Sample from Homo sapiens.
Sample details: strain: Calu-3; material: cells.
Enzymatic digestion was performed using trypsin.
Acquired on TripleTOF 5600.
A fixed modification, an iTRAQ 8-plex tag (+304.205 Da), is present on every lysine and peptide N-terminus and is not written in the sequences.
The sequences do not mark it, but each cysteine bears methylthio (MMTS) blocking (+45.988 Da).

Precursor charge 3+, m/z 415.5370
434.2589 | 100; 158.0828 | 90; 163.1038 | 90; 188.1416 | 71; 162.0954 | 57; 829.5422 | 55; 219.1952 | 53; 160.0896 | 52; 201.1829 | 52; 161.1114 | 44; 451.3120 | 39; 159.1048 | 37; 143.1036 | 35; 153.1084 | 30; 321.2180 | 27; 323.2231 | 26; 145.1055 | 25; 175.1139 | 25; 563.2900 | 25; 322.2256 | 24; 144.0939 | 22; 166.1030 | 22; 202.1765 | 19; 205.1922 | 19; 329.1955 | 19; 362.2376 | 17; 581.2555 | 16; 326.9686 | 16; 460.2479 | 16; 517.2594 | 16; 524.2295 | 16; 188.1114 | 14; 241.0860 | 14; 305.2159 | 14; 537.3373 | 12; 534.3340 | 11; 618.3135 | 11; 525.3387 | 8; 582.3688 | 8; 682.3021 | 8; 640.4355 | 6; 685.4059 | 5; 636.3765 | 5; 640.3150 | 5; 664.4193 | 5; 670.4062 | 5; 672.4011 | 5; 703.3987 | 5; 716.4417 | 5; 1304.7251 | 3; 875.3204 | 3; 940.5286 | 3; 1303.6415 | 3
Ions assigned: 524.2295 y4, 581.2555 y5 +G, 682.3021 y6 +T, 434.2589 b1 +E, 563.2900 b2 +E, 329.1955 y3-CH4SO, 517.2594 y5-CH4SO, 305.2159 tag ion
Matches: {"EETGMAM[+15.9949]R": "65%", "EETGM[+15.9949]AMR": "20%"}
The site of the modification is ambiguous.
Protein: Protein-glutamine gamma-glutamyltransferase 2 (TGM2, P21980)
Taxon: Homo sapiens
Observed mass: 1243.589 Da